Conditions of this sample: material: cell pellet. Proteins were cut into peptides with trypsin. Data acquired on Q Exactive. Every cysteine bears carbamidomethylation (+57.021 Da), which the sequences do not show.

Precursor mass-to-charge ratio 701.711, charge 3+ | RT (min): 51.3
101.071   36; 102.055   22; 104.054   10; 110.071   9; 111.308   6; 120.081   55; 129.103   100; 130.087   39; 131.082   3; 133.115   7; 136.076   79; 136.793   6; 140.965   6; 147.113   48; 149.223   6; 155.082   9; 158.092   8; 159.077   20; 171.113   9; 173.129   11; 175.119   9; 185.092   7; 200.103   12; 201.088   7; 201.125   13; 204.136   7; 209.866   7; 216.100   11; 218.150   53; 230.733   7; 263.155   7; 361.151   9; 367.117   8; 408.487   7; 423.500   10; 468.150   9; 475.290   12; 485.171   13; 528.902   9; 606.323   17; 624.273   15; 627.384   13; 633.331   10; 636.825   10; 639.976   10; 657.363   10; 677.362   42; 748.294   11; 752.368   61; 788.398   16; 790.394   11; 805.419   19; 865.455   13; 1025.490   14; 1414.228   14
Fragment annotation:
y1: 147.11
y2: 218.15
y5: 475.29
y6: 606.32
y7: 677.36
y8: 805.42
y15++: 788.40
b6: 657.36
y1-H2O: 129.10
y1-NH3: 130.09
y2-NH3: 201.13
Q immonium: 101.07
E immonium: 102.06
M immonium: 104.05
Top candidate: KLAQSELSAQELQAMGSIAK
Posterior probability: 0.90
PTMs: none; Chemical formula: C89H155N25O31S; Calculated mass: 2102.1042 Da; Matched intensity: 44%; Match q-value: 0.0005